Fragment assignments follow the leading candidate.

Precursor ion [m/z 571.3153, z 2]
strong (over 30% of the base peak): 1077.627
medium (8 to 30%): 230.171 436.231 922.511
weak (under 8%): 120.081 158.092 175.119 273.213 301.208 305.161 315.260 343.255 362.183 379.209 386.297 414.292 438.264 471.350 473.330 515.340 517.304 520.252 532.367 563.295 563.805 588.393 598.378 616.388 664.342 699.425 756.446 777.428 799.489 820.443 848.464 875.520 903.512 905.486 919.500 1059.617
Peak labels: 230.17 [whole tag] | 756.45 [b6-CH4SO] | 175.12 [y1] | 301.21 [b1] | 777.43 [y7-CH4SO] | 414.29 [b2] | 616.39 [b4] | 515.34 [b3] | 386.30 [a2] | 120.08 [Imm-F] | 664.34 [y6-CH4SO] | 598.38 [b4-H2O] | 588.39 [a4] | 305.16 [y2-NH3] | 158.09 [y1-NH3] | 273.21 [a1] | 699.43 [b5-CH4SO] | 379.21 [y3] | 362.18 [y3-NH3] | 903.51 [b7-CH4SO] | 820.44 [b6] | 563.30 [y5-CH4SO]
Peptide: (tmt)-ALTTM(ox)GFR
P(correct): 0.99
Mods: a TMT 6/10/11-plex tag on the N-terminus and oxidation on M5; Molecular formula: C47[13C]4H85N12[15N]O14S; Theoretical neutral mass: 1140.6164 Da; Precursor mass error: -0.3 ppm; Bond coverage: 7 of 7; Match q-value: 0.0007; Species: Canis lupus; Precursor neutral mass: 1140.616 Da; Stretches of unproven order: none

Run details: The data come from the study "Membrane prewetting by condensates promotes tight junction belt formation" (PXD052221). Organism of origin: Canis lupus familiaris. The sample: strain: MDCK-II. The sample was digested using trypsin. MS/MS acquired on Orbitrap Fusion Lumos.